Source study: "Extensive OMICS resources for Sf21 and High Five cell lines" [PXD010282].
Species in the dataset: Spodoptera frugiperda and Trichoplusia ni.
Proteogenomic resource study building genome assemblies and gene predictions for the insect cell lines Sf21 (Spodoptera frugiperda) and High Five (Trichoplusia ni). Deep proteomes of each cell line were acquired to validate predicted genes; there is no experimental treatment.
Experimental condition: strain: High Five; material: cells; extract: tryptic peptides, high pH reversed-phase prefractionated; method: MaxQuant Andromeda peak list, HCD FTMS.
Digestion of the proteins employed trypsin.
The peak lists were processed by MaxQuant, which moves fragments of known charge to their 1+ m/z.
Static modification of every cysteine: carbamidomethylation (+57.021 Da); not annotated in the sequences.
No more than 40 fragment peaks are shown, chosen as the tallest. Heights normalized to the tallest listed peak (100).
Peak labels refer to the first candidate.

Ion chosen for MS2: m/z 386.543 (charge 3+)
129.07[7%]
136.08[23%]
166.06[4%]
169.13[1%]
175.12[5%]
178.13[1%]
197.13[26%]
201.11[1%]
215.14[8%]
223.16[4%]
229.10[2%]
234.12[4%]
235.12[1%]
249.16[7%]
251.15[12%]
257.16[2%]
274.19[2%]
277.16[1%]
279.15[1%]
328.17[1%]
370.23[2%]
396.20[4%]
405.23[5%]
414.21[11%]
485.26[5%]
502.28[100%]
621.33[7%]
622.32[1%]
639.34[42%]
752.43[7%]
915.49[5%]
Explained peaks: 175.12 y(1) +R | 274.19 y(2) +V | 405.23 y(3) +M | 502.28 y(4) +P | 639.34 y(5) +H | 752.43 y(6) +L | 915.49 y(7) +Y | 257.16 y(2)-NH3 | 485.26 y(4)-NH3 | 622.32 y(5)-NH3 | 215.14 a(2) | 201.11 internal PM-CO | 223.16 internal LH-CO | 229.10 internal PM | 235.12 internal HP | 249.16 internal IY-CO | 251.15 internal LH | 277.16 internal IY | 328.17 internal PMV | 414.21 internal YLH | 136.08 immonium Y
Peptide: EIYLHPMVR
Est. probability: 99%
Could also be: nothing close
PTMs: none
Chemical formula: C53H84N14O13S
Calculated mass: 1156.6063 Da
Explained intensity: 81%
Bonds covered: 7 of 8
Observed mass: 1156.607 Da
Order not shown by the fragments: E1-I2